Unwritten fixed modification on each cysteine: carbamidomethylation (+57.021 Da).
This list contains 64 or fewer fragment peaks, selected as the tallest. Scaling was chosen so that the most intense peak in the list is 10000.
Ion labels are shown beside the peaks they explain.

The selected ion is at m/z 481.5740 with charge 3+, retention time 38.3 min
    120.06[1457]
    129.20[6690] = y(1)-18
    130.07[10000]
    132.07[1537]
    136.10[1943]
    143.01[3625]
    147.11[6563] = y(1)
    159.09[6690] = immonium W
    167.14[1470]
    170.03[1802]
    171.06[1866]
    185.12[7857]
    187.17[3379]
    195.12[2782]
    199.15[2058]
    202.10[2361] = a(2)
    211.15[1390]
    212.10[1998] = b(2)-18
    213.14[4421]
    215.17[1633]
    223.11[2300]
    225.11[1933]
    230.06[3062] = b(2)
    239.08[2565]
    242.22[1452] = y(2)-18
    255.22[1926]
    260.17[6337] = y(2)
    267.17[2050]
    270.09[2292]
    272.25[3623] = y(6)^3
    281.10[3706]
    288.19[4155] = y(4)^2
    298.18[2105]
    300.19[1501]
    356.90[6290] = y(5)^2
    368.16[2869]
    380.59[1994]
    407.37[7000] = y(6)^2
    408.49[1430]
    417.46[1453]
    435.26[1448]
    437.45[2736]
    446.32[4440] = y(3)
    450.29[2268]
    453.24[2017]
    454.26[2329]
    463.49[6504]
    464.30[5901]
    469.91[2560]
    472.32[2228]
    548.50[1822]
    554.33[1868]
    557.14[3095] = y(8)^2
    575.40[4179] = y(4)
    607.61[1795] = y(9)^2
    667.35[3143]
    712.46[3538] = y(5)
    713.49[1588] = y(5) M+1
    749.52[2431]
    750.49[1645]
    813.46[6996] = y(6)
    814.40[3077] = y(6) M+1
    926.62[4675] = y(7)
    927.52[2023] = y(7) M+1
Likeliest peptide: DNTWITHEWLK - firm, 99%
PTMs: none; Elemental formula: C67H95N17O19; Theoretical neutral mass: 1441.6990 Da; Mass error: +0.8 ppm; Cleavages seen: 9 of 10; Neutral mass: 1441.700 Da

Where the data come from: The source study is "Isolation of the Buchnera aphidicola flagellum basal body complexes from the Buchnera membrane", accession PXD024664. Source organism: Buchnera aphidicola str. APS (Acyrthosiphon pisum). Sample conditions: strain: APS (symbiont of Acyrthosiphon pisum); material: Buchnera cells isolated from pea aphids; host: Acyrthosiphon pisum line LSR1, 4th instar. Protease: trypsin. Recorded on Orbitrap Fusion. Low-resolution MS/MS; allow 0.5 m/z on fragment masses.